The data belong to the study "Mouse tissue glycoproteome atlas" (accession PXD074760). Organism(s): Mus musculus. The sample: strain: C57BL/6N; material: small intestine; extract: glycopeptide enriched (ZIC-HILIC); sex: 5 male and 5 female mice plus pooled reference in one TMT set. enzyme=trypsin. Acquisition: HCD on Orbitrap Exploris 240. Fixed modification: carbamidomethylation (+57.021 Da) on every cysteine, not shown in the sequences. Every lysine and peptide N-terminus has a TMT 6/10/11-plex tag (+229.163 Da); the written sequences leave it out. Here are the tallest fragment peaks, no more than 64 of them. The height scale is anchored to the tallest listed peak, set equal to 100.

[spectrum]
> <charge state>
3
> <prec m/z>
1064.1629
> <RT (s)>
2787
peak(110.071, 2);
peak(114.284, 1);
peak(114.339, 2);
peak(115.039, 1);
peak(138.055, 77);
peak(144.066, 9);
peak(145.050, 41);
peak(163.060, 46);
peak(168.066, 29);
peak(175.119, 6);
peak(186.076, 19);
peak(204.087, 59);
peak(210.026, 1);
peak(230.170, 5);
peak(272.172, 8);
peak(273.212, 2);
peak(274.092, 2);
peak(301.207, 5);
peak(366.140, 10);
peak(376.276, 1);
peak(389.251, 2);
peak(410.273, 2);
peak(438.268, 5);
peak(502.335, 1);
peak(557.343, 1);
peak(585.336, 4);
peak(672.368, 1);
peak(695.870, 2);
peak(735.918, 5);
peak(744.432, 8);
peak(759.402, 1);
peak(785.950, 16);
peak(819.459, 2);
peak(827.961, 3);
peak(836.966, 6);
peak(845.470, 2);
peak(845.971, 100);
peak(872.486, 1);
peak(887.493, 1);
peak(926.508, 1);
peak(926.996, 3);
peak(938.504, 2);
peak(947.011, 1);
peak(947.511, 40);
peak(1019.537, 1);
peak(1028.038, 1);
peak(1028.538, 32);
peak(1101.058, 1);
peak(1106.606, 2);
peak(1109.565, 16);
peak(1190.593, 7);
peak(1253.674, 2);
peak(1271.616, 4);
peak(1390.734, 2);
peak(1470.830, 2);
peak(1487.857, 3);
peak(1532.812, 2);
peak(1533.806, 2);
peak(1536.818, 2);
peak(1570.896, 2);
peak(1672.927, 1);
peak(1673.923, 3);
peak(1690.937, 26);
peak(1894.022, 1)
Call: AHFSSLNLTIR with an N-glycan of about 1703 Da, composition not settled - highly likely
Precursor neutral mass: 3189.467 Da
Peak annotations: y1 = 175.119, y3 = 389.251, y4 = 502.335, b1 = 301.207, b2 = 438.268, b3 = 585.336, b4 = 672.368, b5 = 759.402, b6 = 872.486, a1 = 273.212, a2 = 410.273, a3 = 557.343, HexNAc fragment = 138.055, HexNAc fragment = 144.066, HexNAc-2H2O = 168.066, HexNAc-H2O = 186.076, HexNAc = 204.087, HexHexNAc = 366.140, Y0^2+ = 744.432, Y1^2+ = 845.971, Y2^2+ = 947.511, Y3^2+ = 1028.538, Y4^2+ = 1109.565, Y5^2+ = 1190.593, Y0 = 1487.857, Y1 = 1690.937, Y2 = 1894.022, imm H = 110.071, cleaved tag = 230.170